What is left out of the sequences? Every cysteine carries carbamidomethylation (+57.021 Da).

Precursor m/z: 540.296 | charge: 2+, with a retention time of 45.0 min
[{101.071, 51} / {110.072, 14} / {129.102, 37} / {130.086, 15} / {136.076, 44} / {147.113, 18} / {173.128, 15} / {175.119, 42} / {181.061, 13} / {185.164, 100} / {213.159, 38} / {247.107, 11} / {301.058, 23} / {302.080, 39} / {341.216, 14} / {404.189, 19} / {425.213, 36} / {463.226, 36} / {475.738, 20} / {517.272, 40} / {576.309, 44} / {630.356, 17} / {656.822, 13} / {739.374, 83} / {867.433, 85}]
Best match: VIQYLSSNR 0.99
Modifications: none
Elemental formula: C47H78N14O15
Monoisotopic mass: 1078.5771 Da
Bond coverage: 5 of 8
Observed mass: 1078.577 Da
Order not fixed by the main ion series: V1-I2, S6-N8
Ions assigned: y1+ (175.12) | y4+ (463.23) | y5+ (576.31) | y6+ (739.37) | y7+ (867.43) | b2+ (213.16) | b3+ (341.22) | y7-H2O++ (425.21) | a2+ (185.16) | immonium Q (101.07) | immonium Y (136.08)

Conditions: Organism of origin: Mus musculus. Experimental condition: strain: mHippoE-2; material: hippocampal cell line lysate; extract: RNA pulldown, streptavidin-agarose, biotin elution. Proteolytic enzyme: trypsin. Source instrument: Q Exactive HF.